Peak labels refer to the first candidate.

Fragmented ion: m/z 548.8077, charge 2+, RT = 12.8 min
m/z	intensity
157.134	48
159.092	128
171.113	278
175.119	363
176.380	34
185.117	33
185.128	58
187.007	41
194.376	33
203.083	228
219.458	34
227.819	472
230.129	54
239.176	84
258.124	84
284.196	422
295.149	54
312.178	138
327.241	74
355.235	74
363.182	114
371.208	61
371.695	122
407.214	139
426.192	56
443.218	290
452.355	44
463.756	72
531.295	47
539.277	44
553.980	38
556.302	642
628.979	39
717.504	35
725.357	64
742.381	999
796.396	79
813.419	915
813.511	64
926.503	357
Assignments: 175.119 y1; 312.178 y2; 443.218 y3; 556.302 y4; 742.381 y5; 371.695 y5(2+); 813.419 y6; 407.214 y6(2+); 926.503 y7; 463.756 y7(2+); 171.113 b2; 284.196 b3; 355.235 b4; 295.149 y2-NH3; 426.192 y3-NH3; 539.277 y4-NH3; 725.357 y5-NH3; 363.182 y5-NH3(2+); 796.396 y6-NH3; 327.241 a4; 157.134 int. LA-CO; 185.128 int. LA; 230.129 int. AW-CO; 258.124 int. AW; 371.208 int. LAW; 159.092 Imm-W
Leading candidate: GLLAWLMHR
Conf.: near certain
Modifications: none
Mass error: -0.3 ppm
Backbone bonds with an ion: 7 of 8
Observed mass: 1095.601 Da

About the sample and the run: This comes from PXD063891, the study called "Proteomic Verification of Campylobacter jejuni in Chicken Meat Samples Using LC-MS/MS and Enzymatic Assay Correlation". Sample details: material: bacterial colonies isolated from retail chicken meat; medium: selective agar, microaerobic, 37 °C; extract: whole-cell lysate, in-gel trypsin digest. Proteins were cut into peptides with trypsin. Instrument = Orbitrap Exploris 240.